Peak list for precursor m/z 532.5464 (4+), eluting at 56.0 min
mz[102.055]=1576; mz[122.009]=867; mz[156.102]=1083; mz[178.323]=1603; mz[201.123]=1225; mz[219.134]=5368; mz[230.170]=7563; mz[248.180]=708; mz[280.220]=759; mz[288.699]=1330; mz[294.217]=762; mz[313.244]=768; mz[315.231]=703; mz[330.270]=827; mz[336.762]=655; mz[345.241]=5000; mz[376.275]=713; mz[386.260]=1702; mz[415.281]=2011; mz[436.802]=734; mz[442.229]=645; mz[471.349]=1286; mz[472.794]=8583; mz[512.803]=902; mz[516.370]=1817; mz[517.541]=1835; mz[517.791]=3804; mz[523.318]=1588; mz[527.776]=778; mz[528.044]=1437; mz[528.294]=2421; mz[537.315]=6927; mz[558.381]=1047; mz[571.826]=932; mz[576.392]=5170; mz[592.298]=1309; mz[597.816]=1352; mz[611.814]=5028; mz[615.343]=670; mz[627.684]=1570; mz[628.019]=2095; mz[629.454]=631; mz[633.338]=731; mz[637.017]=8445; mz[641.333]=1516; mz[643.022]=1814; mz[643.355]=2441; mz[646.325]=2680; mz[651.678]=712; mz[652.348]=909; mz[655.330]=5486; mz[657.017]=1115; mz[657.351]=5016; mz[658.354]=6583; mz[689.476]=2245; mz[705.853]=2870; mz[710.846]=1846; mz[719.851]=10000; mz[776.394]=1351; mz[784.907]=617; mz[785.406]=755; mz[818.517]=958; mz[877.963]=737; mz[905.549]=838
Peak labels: 376.275 [y1 +K[+229.1629]], 576.392 [y2 +K[+72.0211]], 288.699 [y2^2+], 689.476 [y3 +L], 345.241 [y3^2+], 818.517 [y4 +E], 905.549 [y5 +S], 527.776 [y6^2+ +C[+45.9877]], 592.298 [y7^2+ +E], 294.217 [b1^2+ +[+229.1629]-K[+229.1629]], 415.281 [b3^2+ +LE], 472.794 [b4^2+ +D], 537.315 [b5^2+ +E], 611.814 [b6^2+ +C[+45.9877]], 655.330 [b7^2+ +S], 719.851 [b8^2+ +E], 776.394 [b9^2+ +L], 558.381 [y2-H2O], 646.325 [b7-H2O^2+], 710.846 [b8-H2O^2+], 528.044 [precursor-H2O^4+], 528.294 [precursor-NH3^4+], 102.055 [Imm-E], 230.170 [tag ion]
Best hit: [+229.1629]-K[+229.1629]LEDEC[+45.9877]SELK[+72.0211]K[+229.1629] (0.75)

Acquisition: Sample: Mus musculus. Digestion protease: trypsin. What were the spectra measured on? Orbitrap Fusion Lumos.